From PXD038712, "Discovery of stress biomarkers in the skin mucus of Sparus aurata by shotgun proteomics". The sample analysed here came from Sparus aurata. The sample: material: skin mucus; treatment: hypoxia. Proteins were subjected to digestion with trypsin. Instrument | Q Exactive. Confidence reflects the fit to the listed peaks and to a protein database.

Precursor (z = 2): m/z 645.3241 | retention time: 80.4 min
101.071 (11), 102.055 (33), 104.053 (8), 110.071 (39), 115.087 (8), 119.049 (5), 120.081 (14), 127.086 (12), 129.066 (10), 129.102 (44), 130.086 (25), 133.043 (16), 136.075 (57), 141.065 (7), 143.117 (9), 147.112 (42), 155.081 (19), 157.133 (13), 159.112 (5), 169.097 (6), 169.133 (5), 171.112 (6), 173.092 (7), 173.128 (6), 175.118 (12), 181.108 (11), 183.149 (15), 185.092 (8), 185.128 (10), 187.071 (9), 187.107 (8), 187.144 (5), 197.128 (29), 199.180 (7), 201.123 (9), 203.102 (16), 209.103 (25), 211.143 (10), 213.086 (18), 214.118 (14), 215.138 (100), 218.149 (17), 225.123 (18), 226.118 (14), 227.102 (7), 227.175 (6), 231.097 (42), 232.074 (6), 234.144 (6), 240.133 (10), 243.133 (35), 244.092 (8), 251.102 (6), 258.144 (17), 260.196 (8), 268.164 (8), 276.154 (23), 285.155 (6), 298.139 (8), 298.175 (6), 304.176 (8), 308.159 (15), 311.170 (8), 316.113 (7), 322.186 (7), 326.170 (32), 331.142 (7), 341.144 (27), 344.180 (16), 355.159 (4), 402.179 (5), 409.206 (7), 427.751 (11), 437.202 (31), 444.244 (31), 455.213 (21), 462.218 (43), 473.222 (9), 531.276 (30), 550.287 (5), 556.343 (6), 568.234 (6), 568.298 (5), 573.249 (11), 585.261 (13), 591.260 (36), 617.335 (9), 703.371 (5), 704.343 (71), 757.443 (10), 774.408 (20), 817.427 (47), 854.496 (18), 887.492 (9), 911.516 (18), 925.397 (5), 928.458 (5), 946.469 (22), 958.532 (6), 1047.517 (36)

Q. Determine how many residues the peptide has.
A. A total of 11 residues.

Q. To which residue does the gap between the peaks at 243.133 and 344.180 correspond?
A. Delta = 101.047; match: threonine (T) (residue mass 101.048).

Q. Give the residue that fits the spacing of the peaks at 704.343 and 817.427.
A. The match is leucine or isoleucine (L/I): gap 113.084, residue mass 113.084.

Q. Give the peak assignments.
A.
102.06,a1
129.10,y1-18
130.09,y1-17
147.11,y1
215.14,a2
225.12,b2-18
243.13,b2
258.14,y2-18
276.15,y2
316.11,EGE internal
326.17,b3-18
344.18,b3
455.21,b4-18
462.22,y4
473.22,b4
568.30,b5-18
573.25,y5-18
591.26,y5
704.34,y6
817.43,y7
928.46,y8-18
946.47,y8
1047.52,y9

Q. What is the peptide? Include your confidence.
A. ELTEILEGEEK
Probability: 0.99
Likely interfering peptide: VNAGDQPGADVGPLISPEAK, 3+, precursor 645.67. Ions: b2 214.12, y2 218.15, b3 285.16, y4 444.24, y5 531.28, b6 585.26, y7 757.44, y8 854.50, y9 911.52, b10 925.40